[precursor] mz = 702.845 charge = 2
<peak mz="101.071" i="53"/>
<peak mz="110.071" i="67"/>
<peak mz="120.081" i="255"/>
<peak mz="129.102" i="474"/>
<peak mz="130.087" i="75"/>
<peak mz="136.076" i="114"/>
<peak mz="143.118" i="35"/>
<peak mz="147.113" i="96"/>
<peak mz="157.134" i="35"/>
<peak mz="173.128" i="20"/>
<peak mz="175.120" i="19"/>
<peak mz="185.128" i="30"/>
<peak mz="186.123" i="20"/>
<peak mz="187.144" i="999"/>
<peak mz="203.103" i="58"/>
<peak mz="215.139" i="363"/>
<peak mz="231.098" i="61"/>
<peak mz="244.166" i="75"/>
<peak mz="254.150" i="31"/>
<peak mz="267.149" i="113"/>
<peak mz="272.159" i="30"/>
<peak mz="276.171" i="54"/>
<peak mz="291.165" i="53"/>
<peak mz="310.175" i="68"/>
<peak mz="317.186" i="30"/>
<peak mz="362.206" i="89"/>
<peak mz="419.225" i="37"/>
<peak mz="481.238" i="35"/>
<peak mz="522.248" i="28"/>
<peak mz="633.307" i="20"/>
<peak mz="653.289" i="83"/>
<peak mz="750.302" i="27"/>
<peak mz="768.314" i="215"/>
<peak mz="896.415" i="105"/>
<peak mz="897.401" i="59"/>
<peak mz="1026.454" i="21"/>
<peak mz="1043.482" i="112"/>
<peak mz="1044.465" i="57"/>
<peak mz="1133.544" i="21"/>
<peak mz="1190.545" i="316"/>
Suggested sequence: TIFFKDD[Carbamidomethyl]GNYK (confidence 70%)
Measured neutral mass: 1403.675 Da
Ions assigned: F immonium 120.08, y1-H2O 129.10, y1-NH3 130.09, Y immonium 136.08, y1 147.11, a2 187.14, b2 215.14, internal-FK 276.17, y2 310.18, b3 362.21, y4 481.24, y8++ 522.25, y5 653.29, y6-H2O 750.30, y6 768.31, y7 896.42, y8-NH3 1026.45, y8 1043.48, y9 1190.55

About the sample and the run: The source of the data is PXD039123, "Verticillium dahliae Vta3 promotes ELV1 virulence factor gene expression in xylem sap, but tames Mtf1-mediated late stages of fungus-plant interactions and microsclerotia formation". This one is from Verticillium dahliae JR2. Recorded for this sample: strain: JR2; material: mycelium; medium: potato dextrose medium; time: 5 days growth; extract: GFP-Trap pull-down eluate. Enzyme used for proteolysis: trypsin. The instrument in this experiment was Q Exactive HF. Fragments with a clear isotope pattern were recalculated as singly charged ions.